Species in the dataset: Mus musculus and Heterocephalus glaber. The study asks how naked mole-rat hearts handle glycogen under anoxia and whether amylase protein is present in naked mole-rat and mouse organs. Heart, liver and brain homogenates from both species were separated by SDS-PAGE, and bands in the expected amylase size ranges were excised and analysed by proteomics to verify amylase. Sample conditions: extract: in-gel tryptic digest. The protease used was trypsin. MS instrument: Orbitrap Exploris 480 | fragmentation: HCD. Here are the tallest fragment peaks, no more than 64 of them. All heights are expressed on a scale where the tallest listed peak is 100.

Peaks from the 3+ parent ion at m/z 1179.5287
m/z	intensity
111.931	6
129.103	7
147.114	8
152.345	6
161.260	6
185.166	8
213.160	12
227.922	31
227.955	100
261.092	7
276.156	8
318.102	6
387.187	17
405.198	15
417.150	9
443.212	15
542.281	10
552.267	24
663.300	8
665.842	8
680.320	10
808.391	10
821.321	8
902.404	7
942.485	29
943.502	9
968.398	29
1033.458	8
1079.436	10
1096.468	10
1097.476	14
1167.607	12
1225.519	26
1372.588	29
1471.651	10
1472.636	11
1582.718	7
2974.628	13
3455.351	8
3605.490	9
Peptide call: VLDDVGKNTPQYMESMEQVFEQC[+57.0215]QQFEEK
Certainty: 99%
Chemical formula: C151H230N38O54S3; Theoretical neutral mass: 3535.5582 Da; Precursor mass error: +1.7 ppm; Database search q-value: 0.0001; Residues whose order the peaks leave open: V1-L2, G6-T9, P10-Q11, M13-Q18
Fragment ions: {"129.103": "y1-H2O", "147.114": "y1", "185.166": "a2", "213.160": "b2", "261.092": "internal ME", "276.156": "y2", "387.187": "y3-H2O", "405.198": "y3", "443.212": "b4", "542.281": "b5", "552.267": "y4", "663.300": "y5-NH3", "665.842": "b12^2", "680.320": "y5", "808.391": "y6", "942.485": "b9", "968.398": "y7", "1033.458": "b18^2", "1079.436": "y8-NH3", "1096.468": "y8", "1097.476": "y8 iso1", "1167.607": "b11", "1225.519": "y9", "1372.588": "y10", "1471.651": "y11"}